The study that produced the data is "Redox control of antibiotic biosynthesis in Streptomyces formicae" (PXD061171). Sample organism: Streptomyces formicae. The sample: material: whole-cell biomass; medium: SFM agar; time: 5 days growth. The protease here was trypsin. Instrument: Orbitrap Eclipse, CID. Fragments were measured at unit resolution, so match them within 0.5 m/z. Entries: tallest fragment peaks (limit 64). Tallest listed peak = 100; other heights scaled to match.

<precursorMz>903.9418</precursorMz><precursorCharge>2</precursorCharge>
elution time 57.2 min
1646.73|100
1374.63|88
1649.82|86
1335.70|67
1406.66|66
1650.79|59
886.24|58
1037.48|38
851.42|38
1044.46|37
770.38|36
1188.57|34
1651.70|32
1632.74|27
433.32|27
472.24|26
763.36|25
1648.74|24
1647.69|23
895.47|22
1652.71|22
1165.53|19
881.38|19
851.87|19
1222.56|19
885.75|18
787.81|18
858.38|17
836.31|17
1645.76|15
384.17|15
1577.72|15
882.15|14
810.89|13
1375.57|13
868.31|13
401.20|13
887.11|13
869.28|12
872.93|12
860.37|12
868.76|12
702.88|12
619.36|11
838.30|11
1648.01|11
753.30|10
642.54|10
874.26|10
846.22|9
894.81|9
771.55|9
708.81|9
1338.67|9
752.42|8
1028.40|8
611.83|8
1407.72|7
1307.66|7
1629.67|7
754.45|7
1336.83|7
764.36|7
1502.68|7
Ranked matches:
1. [+304.2071]-QWC[+57.0215]EEQGIAPER - 0.99
Modified residues: a TMTpro tag on the N-terminus and carbamidomethylation on C3
Theoretical neutral mass: 1805.8691 Da
Share of listed intensity explained: 38%
From protein: N-acylneuraminate cytidylyltransferase (KY5_4997, A0A291QF02)
Neutral mass: 1805.869 Da
Order not fixed by the main ion series: P10-E11
Interpreted peaks:
| m/z | ion |
|---|---|
| 1374.63 | y11 |
| 1335.70 | b8 |
| 1406.66 | b9 |
| 1037.48 | b5 |
| 770.38 | y7 |
| 1188.57 | y10 |
| 1632.74 | b11 |
| 433.32 | b1 |
| 472.24 | y4 |
| 1165.53 | b6 |
| 1222.56 | b7 |
| 384.17 | y3-NH3 |
| 1375.57 | y11 13C |
| 401.20 | y3 |
| 619.36 | b2 |
| 894.81 | parent-H2O++ |
| 771.55 | y7 13C |
| 752.42 | y7-H2O |
| 1028.40 | y9 |
| 1407.72 | b9 13C |
| 1307.66 | a8 |
| 1336.83 | b8 13C |